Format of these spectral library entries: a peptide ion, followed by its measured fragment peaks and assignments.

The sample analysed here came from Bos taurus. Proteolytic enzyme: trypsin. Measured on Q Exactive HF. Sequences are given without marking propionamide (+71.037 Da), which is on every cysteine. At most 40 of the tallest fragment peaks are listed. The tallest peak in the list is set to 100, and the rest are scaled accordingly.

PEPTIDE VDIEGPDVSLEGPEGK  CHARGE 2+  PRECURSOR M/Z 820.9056
pico 129.102 intens. 45 <y1-H2O>
pico 175.119 intens. 13
pico 198.122 intens. 9
pico 201.123 intens. 11
pico 204.135 intens. 12 <y2>
pico 215.104 intens. 13 <b2>
pico 226.119 intens. 95
pico 303.551 intens. 14
pico 303.582 intens. 10
pico 314.423 intens. 10
pico 325.187 intens. 46
pico 328.189 intens. 18 <b3>
pico 386.841 intens. 9
pico 430.233 intens. 10 <y4>
pico 487.251 intens. 29 <y5>
pico 706.890 intens. 100
pico 816.407 intens. 31 <y8>
pico 900.512 intens. 52
pico 998.657 intens. 11
pico 1001.561 intens. 31
pico 1064.496 intens. 12
pico 1088.596 intens. 66
pico 1110.889 intens. 12
pico 1127.556 intens. 31 <y11>
pico 1184.581 intens. 60 <y12>
pico 1187.661 intens. 58
pico 1313.603 intens. 13 <y13>
pico 1412.761 intens. 25
pico 1413.797 intens. 19
Est. probability: 99%